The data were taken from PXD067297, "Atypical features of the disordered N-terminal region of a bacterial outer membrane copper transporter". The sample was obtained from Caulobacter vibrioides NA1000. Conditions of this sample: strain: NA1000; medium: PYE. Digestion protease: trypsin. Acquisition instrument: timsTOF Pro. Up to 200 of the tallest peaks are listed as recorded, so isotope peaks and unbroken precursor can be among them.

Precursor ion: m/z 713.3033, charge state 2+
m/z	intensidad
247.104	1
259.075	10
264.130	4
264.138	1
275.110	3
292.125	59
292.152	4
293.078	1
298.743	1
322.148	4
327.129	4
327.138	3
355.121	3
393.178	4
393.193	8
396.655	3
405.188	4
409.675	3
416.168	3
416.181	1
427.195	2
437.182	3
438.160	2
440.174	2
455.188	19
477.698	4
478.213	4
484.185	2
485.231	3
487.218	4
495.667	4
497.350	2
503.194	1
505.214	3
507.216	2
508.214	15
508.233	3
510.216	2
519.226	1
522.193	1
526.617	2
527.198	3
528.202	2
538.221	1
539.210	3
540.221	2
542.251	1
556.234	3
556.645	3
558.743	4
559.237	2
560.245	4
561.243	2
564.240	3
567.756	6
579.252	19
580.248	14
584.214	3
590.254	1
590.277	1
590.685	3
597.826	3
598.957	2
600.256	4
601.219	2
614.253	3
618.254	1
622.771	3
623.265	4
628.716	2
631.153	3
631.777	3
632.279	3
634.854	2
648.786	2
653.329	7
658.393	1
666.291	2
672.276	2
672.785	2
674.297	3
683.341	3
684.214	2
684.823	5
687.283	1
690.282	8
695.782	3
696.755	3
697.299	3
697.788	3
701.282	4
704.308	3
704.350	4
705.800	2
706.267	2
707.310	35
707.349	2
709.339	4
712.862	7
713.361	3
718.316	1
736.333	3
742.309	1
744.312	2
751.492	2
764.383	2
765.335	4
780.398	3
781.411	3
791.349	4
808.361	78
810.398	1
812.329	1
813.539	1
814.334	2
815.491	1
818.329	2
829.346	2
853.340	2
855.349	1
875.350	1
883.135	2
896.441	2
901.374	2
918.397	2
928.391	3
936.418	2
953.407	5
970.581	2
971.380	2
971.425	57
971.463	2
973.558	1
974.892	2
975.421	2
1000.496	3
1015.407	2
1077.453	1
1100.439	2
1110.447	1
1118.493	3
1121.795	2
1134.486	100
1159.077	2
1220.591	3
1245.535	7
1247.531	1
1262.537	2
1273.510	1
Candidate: YQYYTQADMSR [0.99]
Chemical formula: C62H88N16O21S | Precursor error: -7.7 ppm | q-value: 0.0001 | Protein's organism: Caulobacter vibrioides
Peaks accounted for:
264.130  a2
292.125  b2
393.178  int. YTQ
393.193  y3
427.195  a3
437.182  b3-H2O
438.160  b3-NH3
455.188  b3
477.698  y8-NH3++
508.214  y4
556.234  int. QYYT
558.743  y9-H2O++
559.237  y9-NH3++
567.756  y9++
579.252  y5
600.256  b4-H2O
601.219  b4-NH3
618.254  b4
622.771  y10-H2O++
623.265  y10-NH3++
631.777  y10++
632.279  y10++ isotope
690.282  y6-NH3
701.282  b5-H2O
704.308  parent-H2O++
707.310  y6
791.349  y7-NH3
808.361  y7
829.346  b6-H2O
901.374  b7-NH3
918.397  b7
953.407  y8-H2O
971.425  y8
1015.407  b8-H2O
1134.486  y9
1245.535  y10-NH3
1262.537  y10